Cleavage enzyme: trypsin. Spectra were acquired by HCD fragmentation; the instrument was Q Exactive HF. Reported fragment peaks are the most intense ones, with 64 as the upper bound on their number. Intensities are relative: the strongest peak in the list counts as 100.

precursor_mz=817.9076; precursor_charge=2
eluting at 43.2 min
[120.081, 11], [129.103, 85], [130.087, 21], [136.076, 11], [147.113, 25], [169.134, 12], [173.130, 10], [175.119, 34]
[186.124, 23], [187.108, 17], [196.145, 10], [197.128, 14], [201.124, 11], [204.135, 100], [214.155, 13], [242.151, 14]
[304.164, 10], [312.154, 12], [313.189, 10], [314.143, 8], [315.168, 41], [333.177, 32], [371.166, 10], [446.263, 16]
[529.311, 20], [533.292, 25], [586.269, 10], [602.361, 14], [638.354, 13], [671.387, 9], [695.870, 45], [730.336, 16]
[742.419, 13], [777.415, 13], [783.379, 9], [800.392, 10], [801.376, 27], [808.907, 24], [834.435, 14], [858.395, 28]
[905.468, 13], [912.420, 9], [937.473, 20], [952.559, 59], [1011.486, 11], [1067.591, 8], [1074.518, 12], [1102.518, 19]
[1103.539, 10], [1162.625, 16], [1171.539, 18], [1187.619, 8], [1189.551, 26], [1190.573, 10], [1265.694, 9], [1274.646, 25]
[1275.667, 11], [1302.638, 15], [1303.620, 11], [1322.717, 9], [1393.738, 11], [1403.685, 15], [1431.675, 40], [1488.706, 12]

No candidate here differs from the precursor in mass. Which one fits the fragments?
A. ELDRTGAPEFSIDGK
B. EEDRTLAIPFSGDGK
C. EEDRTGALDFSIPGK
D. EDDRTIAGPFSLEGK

Answer D: EDDRTIAGPFSLEGK. b and y ions matched: 4 for A, 4 for B, 4 for C and 18 for D.

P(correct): 0.99
Assigned peaks: 120.081 (imm F); 129.103 (y1-H2O); 130.087 (y1-NH3); 147.113 (y1); 173.130 (int(SL-CO)); 186.124 (y2-H2O); 187.108 (y2-NH3); 201.124 (int(SL)); 204.135 (y2); 242.151 (int(IAG)); 315.168 (y3-H2O); 333.177 (y3); 446.263 (y4); 533.292 (y5); 586.269 (b11-H2O²⁺); 638.354 (y12²⁺); 695.870 (y13²⁺); 730.336 (b6); 777.415 (y7); 801.376 (b7); 808.907 (prec-H2O²⁺); 834.435 (y8); 858.395 (b8); 905.468 (y9); 1074.518 (a10); 1102.518 (b10); 1171.539 (b11-H2O); 1189.551 (b11); 1274.646 (a12); 1302.638 (b12); 1403.685 (a13); 1431.675 (b13); 1488.706 (b14)